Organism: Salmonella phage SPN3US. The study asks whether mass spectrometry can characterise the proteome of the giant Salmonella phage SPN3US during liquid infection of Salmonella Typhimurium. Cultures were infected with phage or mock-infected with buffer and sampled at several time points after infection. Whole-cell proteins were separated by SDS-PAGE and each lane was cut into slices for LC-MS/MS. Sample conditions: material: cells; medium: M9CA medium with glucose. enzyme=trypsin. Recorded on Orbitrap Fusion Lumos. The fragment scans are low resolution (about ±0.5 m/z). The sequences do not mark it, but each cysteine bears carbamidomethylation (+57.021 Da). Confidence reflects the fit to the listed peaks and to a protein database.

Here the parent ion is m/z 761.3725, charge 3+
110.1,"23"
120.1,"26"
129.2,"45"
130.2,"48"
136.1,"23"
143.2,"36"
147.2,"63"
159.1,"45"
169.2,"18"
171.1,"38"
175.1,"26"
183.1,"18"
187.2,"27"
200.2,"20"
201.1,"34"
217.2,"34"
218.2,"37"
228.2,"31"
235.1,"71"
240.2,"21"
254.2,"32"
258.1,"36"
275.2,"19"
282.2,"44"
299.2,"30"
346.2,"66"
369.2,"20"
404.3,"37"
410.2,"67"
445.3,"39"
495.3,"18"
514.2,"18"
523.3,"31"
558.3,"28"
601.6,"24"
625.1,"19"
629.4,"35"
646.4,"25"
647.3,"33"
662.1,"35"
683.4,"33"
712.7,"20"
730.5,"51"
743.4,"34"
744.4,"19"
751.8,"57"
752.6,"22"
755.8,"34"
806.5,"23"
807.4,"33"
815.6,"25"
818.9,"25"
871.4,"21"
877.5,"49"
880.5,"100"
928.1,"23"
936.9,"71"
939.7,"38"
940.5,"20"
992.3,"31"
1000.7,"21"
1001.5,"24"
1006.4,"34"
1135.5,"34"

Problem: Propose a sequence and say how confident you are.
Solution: (-17.03)-QAVQIEQHYGRPMDIEWAK, probability 0.99

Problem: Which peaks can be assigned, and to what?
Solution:
- y(14)(2+), 880.5
- y(15)(2+), 936.9
- b(4), 410.2
- y(1), 147.2
- y(12)(2+), 751.8
- y(1)-18, 129.2
- W immonium, 159.1
- b(3), 282.2
- y(2), 218.2
- y(3), 404.3
- prec-18(3+), 755.8
- b(11)(2+), 647.3
- y(11)(2+), 683.4
- a(3), 254.2
- b(5), 523.3
- b(14)(2+), 818.9
- y(5), 646.4
- y(16)(2+), 1001.5
- H immonium, 110.1
- Y immonium, 136.1
- y(15)-18(2+), 928.1
- y(14)-18(2+), 871.4
- y(2)-18, 200.2
- y(15)(3+), 625.1
- b(2), 183.1
- a(5) or y(8)(2+), 495.3

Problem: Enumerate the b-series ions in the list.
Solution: b2, b3, b4, b5, b11 and b14.

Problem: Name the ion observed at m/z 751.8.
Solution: The peak at m/z 751.8 is assigned to y(12)(2+), which represents the last 12 residues (HYGRPMDIEWAK), charge 2+.